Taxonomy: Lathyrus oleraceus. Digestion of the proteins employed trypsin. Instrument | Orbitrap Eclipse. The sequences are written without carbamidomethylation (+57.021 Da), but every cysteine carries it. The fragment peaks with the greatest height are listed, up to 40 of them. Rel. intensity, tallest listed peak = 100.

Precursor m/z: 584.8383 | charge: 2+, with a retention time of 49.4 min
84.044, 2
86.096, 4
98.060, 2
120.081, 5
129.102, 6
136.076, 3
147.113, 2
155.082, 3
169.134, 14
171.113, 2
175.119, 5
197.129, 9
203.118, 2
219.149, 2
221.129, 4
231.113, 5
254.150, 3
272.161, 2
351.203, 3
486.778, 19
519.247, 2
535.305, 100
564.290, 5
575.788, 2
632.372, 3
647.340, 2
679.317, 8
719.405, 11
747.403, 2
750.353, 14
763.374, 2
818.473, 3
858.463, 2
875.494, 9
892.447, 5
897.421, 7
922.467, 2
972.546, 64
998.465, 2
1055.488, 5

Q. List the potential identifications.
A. VPPGVSSGSILR 0.99

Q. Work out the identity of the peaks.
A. 86.096 Imm-L/I, 155.082 internal-PG, 169.134 a2, 175.119 y1, 197.129 b2, 254.150 internal-PGV, 351.203 b4, 486.778 y10^2, 535.305 y11^2, 632.372 y6, 719.405 y7, 818.473 y8, 858.463 y9-NH3, 875.494 y9, 972.546 y10

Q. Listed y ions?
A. y1, y6, y7, y8, y9, y10 and y11.

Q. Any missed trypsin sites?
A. No site was missed.

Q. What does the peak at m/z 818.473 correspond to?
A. The ion at m/z 818.473 is y8, corresponding to the last 8 residues (VSSGSILR), charge 1+.